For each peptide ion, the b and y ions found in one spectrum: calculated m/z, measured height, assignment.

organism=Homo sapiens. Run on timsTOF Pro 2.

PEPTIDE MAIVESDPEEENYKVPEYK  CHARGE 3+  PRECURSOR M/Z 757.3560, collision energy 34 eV
310.176;55 <y2>,
316.169;66 <b3>,
415.237;31 <b4>,
536.271;43 <y4>,
544.280;33 <b5>,
635.340;57 <y5>,
649.817;35 <y10²⁺>,
714.338;79 <y11²⁺>,
746.339;33 <b7>,
762.864;40 <y12²⁺>,
820.378;40 <y13²⁺>,
863.894;45 <y14²⁺>,
928.415;100 <y15²⁺>,
972.434;28 <b9>,
977.949;83 <y16²⁺>,
1034.491;19 <y17²⁺>,
1040.541;43 <y8>,
1070.010;41 <y18²⁺>

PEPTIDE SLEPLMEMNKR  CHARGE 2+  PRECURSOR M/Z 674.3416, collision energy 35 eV
330.166;44 <b3>,
417.257;30 <y3>,
427.219;41 <b4>,
540.303;17 <b5>,
548.297;28 <y4>,
671.343;14 <b6>,
677.340;13 <y5>,
800.386;24 <b7>,
808.380;52 <y6>,
921.464;21 <y7>,
1018.517;100 <y8>,
1147.560;27 <y9>

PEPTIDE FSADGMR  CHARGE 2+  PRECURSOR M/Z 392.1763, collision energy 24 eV
363.181;44 <y3>,
478.208;24 <y4>,
549.245;100 <y5>,
609.234;19 <b6>,
636.277;93 <y6>

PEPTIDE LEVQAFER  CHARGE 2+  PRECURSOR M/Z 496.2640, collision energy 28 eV
243.134;25 <b2>,
304.162;6 <y2>,
342.202;11 <b3>,
451.230;13 <y3>,
470.261;9 <b4>,
522.267;42 <y4>,
541.298;3 <b5>,
650.326;51 <y5>,
688.366;2 <b6>,
749.394;100 <y6>,
817.409;5 <b7>,
878.437;25 <y7>

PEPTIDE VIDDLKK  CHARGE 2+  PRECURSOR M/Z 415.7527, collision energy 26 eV
213.160;15 <b2>,
328.187;25 <b3>,
388.292;30 <y3>,
503.319;37 <y4>,
556.298;16 <b5>,
618.346;100 <y5>,
684.393;12 <b6>,
731.430;31 <y6>

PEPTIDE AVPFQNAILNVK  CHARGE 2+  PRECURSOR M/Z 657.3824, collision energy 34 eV
246.181;62 <y2>,
360.224;42 <y3>,
473.308;100 <y4>,
586.392;42 <y5>,
657.336;28 <b6>,
657.429;60 <y6>,
771.472;58 <y7>,
899.531;63 <y8>,
954.541;35 <b9>,
1046.599;73 <y9>,
1143.652;80 <y10>

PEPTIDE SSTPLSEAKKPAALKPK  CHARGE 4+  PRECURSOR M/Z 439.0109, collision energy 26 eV
244.166;23 <y2>,
362.739;22 <y7²⁺>,
372.261;24 <y3>,
426.787;14 <y8²⁺>,
451.235;26 <b9²⁺>,
485.345;43 <y4>,
486.256;7 <b5>,
515.282;11 <b10²⁺>,
526.353;32 <y10²⁺>,
556.382;3 <y5>,
573.288;16 <b6>,
590.874;15 <y11²⁺>,
627.419;35 <y6>,
634.390;24 <y12²⁺>,
690.932;57 <y13²⁺>,
691.388;12 <b14²⁺>,
702.330;15 <b7>,
724.472;100 <y7>,
739.459;35 <y14²⁺>,
755.435;15 <b15²⁺>,
773.368;16 <b8>,
852.567;31 <y8>,
901.463;6 <b9>,
980.661;3 <y9>

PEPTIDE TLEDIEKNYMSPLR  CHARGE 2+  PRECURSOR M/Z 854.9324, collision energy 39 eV
459.209;77 <b4>,
472.288;94 <y4>,
572.293;58 <b5>,
701.335;52 <b6>,
880.435;100 <y7>,
1008.530;52 <y8>,
1137.572;21 <y9>,
1494.726;40 <y12>

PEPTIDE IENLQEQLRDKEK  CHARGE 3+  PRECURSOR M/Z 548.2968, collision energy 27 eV
260.142;20 <y4²⁺>,
404.250;62 <y3>,
587.315;40 <y9²⁺>,
620.320;47 <b10²⁺>,
700.878;75 <y11²⁺>,
765.400;100 <y12²⁺>,
788.462;38 <y6>,
1045.564;48 <y8>,
1173.622;8 <y9>